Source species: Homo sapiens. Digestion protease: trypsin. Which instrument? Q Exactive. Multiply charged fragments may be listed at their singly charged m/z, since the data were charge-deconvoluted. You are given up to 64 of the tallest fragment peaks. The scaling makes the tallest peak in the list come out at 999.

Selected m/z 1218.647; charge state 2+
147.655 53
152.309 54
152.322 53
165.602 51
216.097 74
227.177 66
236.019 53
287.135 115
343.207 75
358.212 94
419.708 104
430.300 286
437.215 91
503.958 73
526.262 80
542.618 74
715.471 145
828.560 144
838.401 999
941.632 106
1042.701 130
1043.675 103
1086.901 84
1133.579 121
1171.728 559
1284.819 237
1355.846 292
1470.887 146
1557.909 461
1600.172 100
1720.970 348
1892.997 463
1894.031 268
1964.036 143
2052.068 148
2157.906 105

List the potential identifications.
* AVSGASAGDYSDAIETLLTAIAVIK, probability 0.99

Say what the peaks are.
y(11)	1171.73
y(18)	1893.00
y(15)	1557.91
y(16)	1720.97
y(13)	1355.85
y(4)	430.30
y(12)	1284.82
y(14)	1470.89
y(7)	715.47
y(8)	828.56
y(19)	1964.04
y(10)	1042.70
y(23)^2+	1133.58
internal GASA	287.14
y(9)	941.63
b(7)-H2O	526.26
internal SGA	216.10

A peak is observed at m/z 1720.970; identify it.
m/z 1720.970 is labelled y(16), which refers to the last 16 residues (YSDAIETLLTAIAVIK), charge 1+.

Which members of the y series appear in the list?
y4, y7, y8, y9, y10, y11, y12, y13, y14, y15, y16, y18, y19 and y23.

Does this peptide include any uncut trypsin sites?
No missed cleavages.